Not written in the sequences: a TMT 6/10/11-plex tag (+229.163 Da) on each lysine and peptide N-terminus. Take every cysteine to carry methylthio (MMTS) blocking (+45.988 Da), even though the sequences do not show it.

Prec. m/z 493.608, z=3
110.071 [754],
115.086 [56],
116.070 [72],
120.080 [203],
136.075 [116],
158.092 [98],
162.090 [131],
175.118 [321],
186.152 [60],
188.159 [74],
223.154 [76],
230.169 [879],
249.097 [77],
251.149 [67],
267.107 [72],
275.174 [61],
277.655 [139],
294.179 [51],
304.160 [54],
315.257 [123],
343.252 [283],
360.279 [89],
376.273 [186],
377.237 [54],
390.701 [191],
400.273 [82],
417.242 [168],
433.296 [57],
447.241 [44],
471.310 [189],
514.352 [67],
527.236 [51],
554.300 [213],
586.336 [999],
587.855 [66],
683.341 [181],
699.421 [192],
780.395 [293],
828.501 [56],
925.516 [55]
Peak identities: y1 at 175.12, y2 at 304.16, y3 at 417.24, y4 at 554.30, y4^2 at 277.66, y5 at 683.34, y6 at 780.40, y6^2 at 390.70, y7^2 at 447.24, b1 at 343.25, b2 at 471.31, b3 at 586.34, b4 at 699.42, b6 at 925.52, y1-17 at 158.09, a1 at 315.26, HL-28 internal at 223.15, EH-18 internal at 249.10, HL internal at 251.15, EH internal at 267.11, imm. H at 110.07, cleaved tag at 230.17
Best candidate: LQDLPEHLER
Probability correct: 99%
Could also be: none found
Modified residues: only the fixed ones; Cleavages seen: 9 of 9; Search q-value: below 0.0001; Neutral mass: 1477.802 Da

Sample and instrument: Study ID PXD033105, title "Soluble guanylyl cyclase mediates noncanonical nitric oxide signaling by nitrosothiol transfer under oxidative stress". The study covers Mus musculus and Rattus norvegicus. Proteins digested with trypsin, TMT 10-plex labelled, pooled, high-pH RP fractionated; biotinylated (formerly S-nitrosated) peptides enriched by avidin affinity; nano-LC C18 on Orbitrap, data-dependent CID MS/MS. Proteolytic enzyme: trypsin. The spectra were recorded on Q Exactive HF.